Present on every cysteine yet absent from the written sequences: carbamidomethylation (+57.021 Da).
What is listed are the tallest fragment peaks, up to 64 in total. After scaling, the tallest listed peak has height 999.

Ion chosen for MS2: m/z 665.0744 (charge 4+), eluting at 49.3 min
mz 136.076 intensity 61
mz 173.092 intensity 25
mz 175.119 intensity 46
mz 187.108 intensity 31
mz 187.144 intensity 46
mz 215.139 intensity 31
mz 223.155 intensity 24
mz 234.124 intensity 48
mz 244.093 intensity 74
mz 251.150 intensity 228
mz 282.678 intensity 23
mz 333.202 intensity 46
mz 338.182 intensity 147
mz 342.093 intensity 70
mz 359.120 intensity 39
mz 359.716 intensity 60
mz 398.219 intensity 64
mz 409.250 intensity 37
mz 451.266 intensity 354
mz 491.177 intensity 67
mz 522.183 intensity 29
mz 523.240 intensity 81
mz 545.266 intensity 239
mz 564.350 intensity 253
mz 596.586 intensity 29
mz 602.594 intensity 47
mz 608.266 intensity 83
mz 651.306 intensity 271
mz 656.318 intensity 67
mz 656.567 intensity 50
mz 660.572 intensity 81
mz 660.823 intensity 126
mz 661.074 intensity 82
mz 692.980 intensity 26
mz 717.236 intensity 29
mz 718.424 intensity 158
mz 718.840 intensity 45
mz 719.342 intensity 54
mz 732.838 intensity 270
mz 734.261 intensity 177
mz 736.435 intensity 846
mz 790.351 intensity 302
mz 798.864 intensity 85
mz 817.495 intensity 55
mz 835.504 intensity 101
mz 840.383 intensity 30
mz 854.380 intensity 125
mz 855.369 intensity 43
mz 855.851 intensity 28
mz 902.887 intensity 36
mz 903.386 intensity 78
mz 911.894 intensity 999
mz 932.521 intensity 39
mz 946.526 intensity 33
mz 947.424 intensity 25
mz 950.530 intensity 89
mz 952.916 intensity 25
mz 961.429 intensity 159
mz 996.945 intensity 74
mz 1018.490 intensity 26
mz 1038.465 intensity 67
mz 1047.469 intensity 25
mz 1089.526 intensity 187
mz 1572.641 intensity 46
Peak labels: 175.119 is y1; 338.182 is y2; 451.266 is y3; 564.350 is y4; 282.678 is y4^2; 333.202 is y5^2; 736.435 is y6; 835.504 is y7; 950.530 is y8; 251.150 is b2; 398.219 is b3; 1018.490 is b7; 1089.526 is b8; 545.266 is b8^2; 651.306 is b10^2; 732.838 is b11^2; 790.351 is b12^2; 854.380 is b13^2; 911.894 is b14^2; 608.266 is b14^3; 961.429 is b15^2; 996.945 is b16^2; 1047.469 is b17^2; 718.424 is y6-H2O; 359.716 is y6-H2O^2; 817.495 is y7-H2O; 409.250 is y7-H2O^2; 932.521 is y8-H2O; 902.887 is b14-H2O^2; 903.386 is b14-NH3^2; 952.916 is b15-NH3^2; 1038.465 is b17-H2O^2; 223.155 is a2; 660.572 is prec-H2O^4; 660.823 is prec-NH3^4; 173.092 is int(AT); 187.144 is int(TL-CO); 215.139 is int(TL); 244.093 is int(DQ); 359.120 is int(DQD); 491.177 is int(PDYD); 522.183 is int(DYDQ); 734.261 is int(PDYDQD); 136.076 is imm(Y); 661.074 is prec-NH3^4 iso1
Proposed peptide: LHFYDRWAPDYDQDVATLLYR (0.99)
Chemical formula: C124H173N31O35; Theoretical neutral mass: 2656.2710 Da; Bond coverage: 15 of 20; Residues the ladder does not order: L1-H2, Y4-W7, P9-D10

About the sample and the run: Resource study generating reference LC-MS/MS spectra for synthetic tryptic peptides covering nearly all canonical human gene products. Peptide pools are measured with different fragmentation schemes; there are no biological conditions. Sample conditions: run type: standard. Fragmentation method: HCD. Origin: chemical peptide synthesis.